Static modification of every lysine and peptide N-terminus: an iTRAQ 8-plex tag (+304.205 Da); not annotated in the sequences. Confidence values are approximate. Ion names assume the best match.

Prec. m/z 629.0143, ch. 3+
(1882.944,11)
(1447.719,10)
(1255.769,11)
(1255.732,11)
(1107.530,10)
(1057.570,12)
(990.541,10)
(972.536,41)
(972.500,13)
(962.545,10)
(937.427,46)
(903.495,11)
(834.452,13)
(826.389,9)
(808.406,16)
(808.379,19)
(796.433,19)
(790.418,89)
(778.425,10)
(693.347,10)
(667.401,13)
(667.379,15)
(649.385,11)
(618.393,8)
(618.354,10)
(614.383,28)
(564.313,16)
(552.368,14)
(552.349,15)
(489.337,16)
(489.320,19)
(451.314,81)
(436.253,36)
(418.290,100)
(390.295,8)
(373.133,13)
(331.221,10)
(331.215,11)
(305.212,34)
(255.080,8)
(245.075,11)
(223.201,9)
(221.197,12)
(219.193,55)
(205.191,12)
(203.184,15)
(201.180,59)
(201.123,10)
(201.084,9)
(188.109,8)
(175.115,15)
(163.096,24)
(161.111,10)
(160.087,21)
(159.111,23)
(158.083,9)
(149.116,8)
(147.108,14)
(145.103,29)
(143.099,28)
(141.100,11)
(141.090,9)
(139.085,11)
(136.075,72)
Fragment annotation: [(451.314, "y1"), (552.368, "y2"), (667.401, "y3"), (796.433, "y4"), (418.290, "b1"), (489.337, "b2"), (790.418, "b5"), (903.495, "b6"), (990.541, "b7"), (649.385, "y3-H2O"), (778.425, "y4-H2O"), (972.536, "b7-H2O"), (390.295, "a1"), (962.545, "a7"), (373.133, "int AEGD"), (305.212, "whole tag")]
Suggested sequence: IAEGDLSVEDTK - 0.99
Elemental formula: C67[13C]14H137N19[15N]2O29
Calculated monoisotopic mass: 1884.0301 Da
Mass error: -4.8 ppm
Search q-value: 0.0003
Neutral mass: 1884.021 Da

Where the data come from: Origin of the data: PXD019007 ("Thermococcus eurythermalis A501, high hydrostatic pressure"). Sample organism: Thermococcus eurythermalis. Experimental condition: strain: A501; material: cells; medium: Thermococcales rich medium; genome: CP008887-CP008888. Protein digestion was performed with trypsin. The instrument in this experiment was TripleTOF 5600.